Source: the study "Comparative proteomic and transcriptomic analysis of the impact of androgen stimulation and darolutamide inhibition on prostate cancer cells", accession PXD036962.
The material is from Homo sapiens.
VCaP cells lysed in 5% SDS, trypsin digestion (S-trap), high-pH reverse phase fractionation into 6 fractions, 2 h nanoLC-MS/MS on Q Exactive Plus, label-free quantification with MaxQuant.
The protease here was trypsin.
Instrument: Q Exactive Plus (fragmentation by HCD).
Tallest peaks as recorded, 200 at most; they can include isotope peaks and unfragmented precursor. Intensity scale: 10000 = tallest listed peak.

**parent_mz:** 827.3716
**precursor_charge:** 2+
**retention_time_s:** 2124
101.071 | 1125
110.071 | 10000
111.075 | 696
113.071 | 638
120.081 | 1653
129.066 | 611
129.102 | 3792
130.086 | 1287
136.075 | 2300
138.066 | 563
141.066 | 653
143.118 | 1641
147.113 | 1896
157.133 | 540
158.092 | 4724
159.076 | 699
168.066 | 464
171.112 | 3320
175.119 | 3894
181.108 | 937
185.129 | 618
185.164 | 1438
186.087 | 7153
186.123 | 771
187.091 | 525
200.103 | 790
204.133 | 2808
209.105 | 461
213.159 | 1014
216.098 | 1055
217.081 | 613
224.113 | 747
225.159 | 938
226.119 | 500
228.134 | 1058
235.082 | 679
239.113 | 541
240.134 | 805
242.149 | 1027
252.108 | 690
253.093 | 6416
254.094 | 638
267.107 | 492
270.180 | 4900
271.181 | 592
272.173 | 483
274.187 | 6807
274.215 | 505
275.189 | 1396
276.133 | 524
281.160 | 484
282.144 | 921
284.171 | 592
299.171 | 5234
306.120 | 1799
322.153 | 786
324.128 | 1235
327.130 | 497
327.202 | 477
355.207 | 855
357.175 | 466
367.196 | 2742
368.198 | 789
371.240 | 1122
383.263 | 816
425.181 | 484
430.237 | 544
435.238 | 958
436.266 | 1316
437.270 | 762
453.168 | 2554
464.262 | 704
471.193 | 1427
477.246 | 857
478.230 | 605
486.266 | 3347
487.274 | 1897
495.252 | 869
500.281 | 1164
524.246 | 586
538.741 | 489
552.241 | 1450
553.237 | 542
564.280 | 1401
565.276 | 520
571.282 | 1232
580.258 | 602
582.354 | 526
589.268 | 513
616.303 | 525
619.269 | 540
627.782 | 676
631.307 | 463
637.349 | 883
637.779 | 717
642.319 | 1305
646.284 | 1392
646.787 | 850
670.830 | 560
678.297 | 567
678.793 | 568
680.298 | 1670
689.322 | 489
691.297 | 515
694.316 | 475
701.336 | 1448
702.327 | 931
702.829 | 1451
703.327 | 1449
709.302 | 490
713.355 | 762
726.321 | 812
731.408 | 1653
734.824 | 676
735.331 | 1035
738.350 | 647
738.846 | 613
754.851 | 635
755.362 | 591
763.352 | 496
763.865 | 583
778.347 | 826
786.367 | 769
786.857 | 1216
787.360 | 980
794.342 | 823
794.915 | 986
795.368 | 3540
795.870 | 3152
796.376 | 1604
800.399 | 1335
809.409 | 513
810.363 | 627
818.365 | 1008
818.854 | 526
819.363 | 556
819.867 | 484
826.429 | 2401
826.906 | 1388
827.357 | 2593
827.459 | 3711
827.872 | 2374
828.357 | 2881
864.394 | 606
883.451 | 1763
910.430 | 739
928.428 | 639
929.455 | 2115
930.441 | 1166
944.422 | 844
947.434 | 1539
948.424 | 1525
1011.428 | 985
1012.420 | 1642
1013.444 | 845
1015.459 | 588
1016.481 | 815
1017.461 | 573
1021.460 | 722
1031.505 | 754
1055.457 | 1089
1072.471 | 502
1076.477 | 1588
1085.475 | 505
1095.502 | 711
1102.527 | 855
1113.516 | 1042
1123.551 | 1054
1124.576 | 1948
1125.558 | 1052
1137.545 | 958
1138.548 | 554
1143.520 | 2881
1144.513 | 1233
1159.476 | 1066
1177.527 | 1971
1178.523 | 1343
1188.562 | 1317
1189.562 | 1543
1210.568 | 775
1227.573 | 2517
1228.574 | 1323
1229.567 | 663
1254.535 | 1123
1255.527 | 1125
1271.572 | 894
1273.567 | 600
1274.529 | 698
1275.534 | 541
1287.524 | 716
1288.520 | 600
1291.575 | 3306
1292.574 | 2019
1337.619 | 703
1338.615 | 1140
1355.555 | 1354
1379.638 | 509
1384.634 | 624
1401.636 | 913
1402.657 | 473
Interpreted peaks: 147.113 (y1+ +K), 204.133 (y2+ +G), 367.196 (y3+ +Y), 495.252 (y4+ +Q), 642.319 (y5+ +F), 713.355 (y6+ +A), 1401.636 (y12+), 701.336 (y12++), 253.093 (b2+ +HD), 324.128 (b3+ +A), 453.168 (b4+ +E), 552.241 (b5+ +V), 680.298 (b6+ +Q), 794.342 (b7+ +N), 471.193 (b8++ +M(ox)), 1012.420 (b9+ +A), 1159.476 (b10+ +F), 1287.524 (b11+ +Q), 129.102 (y1-H2O+), 130.086 (y1-NH3+), 186.123 (y2-H2O+), 477.246 (y4-H2O+), 478.230 (y4-NH3+), 1085.475 (y9-NH3+), 1384.634 (y12-NH3+), 235.082 (b2-H2O+), 306.120 (b3-H2O+), 524.246 (a5+), 795.368 (parent-CH4SO++), 818.365 (parent-H2O++), 818.854 (parent-NH3++), 357.175 (EVQ internal), 101.071 (Imm-Q), 110.071 (Imm-H), 120.081 (Imm-F), 136.075 (Imm-Y), 111.075 (Imm-H iso1), 254.094 (b2+ iso1), 368.198 (y3+ iso1), 795.870 (parent-CH4SO++ iso1), 796.376 (parent-CH4SO++ iso2), 819.363 (parent-NH3++ iso1), 819.867 (parent-NH3++ iso2), 1288.520 (b11+ iso1)
ID: HDAEVQNM(ox)AFQYGK (firm)
Modifications: oxidation on M8; Elemental formula: C71H104N20O24S; Monoisotopic mass: 1652.7253 Da; Intensity explained: 28%; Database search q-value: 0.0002; Species: Homo sapiens; Precursor neutral mass: 1652.729 Da